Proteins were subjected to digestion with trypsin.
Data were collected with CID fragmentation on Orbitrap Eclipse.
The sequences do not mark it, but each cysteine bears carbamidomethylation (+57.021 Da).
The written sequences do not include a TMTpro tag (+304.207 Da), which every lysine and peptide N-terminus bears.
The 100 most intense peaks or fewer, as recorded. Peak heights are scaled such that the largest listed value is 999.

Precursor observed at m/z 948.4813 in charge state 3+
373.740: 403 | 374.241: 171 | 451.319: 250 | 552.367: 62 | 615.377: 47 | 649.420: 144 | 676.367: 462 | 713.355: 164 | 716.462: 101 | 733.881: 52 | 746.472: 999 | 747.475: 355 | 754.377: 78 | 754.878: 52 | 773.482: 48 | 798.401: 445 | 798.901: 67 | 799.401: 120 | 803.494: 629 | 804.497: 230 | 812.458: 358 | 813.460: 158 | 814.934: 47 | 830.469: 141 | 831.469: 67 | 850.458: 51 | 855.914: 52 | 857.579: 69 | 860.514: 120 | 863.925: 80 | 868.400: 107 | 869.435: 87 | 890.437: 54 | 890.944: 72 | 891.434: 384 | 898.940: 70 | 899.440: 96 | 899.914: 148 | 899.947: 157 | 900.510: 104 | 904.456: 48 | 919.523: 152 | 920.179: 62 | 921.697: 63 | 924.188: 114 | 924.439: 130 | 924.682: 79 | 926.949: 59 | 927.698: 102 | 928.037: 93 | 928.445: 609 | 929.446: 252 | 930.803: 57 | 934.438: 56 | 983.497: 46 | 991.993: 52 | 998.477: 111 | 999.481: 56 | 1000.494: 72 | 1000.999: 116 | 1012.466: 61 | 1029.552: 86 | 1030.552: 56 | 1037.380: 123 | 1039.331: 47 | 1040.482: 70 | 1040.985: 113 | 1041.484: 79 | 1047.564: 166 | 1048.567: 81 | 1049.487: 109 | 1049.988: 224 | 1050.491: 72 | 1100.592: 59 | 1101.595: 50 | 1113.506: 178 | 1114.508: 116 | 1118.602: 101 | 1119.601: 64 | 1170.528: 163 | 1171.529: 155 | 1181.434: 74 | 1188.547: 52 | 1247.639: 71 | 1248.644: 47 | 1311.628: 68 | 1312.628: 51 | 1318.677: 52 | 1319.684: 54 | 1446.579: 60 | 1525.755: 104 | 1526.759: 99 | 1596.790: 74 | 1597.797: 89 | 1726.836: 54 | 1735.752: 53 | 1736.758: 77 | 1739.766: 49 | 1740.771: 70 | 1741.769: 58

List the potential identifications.
S(+79.97)LQSQPGTQTLAEAEDGPPTK
Estimated confidence: firm

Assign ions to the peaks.
451.319 -> y(1), 552.367 -> y(2), 649.420 -> y(3), 746.472 -> y(4), 373.740 -> y(4)^2+, 803.494 -> y(5), 1047.564 -> y(7), 1118.602 -> y(8), 1247.639 -> y(9), 1318.677 -> y(10), 713.355 -> b(3), 928.445 -> b(5), 1311.628 -> b(9), 1525.755 -> b(11), 1596.790 -> b(12), 900.510 -> y(6)-18, 1029.552 -> y(7)-18, 1100.592 -> y(8)-18, 615.377 -> b(3)-98, 830.469 -> b(5)-98, 374.241 -> y(4)^2+ isotope, 747.475 -> y(4) isotope, 804.497 -> y(5) isotope, 831.469 -> b(5)-98 isotope, 929.446 -> b(5) isotope, 1030.552 -> y(7)-18 isotope, 1048.567 -> y(7) isotope, 1101.595 -> y(8)-18 isotope, 1119.601 -> y(8) isotope, 1248.644 -> y(9) isotope, 1312.628 -> b(9) isotope, 1319.684 -> y(10) isotope, 1526.759 -> b(11) isotope, 1597.797 -> b(12) isotope

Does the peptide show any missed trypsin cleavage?
Zero missed sites.

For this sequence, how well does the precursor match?
The error is -0.9 ppm, given a calculated m/z of 948.4822.